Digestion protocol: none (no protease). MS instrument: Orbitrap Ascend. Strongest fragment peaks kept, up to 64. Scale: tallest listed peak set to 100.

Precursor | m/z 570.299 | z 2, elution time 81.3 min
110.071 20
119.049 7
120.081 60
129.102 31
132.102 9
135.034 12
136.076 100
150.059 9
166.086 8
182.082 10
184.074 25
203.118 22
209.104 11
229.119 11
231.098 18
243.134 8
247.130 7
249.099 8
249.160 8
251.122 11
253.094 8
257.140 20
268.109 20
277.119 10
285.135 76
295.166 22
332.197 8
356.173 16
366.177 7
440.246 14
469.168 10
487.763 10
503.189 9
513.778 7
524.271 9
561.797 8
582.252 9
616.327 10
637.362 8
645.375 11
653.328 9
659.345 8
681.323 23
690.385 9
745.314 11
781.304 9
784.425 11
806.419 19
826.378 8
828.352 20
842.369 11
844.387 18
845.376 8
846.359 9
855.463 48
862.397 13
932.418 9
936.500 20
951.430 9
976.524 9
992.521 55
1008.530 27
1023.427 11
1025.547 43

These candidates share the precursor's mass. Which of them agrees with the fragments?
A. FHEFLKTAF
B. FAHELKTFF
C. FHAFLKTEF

C fits best. Counting the matched b and y ions gives 5 for A, 5 for B and 10 for C.

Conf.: firm
Annotated peaks:
110.071: imm(H)
120.081: imm(F)
166.086: y1
257.140: a2
277.119: y2-H2O
285.135: b2
332.197: internal AFL
356.173: b3
487.763: b8++
524.271: y4
616.327: b5
637.362: y5
784.425: y6
855.463: y7
992.521: y8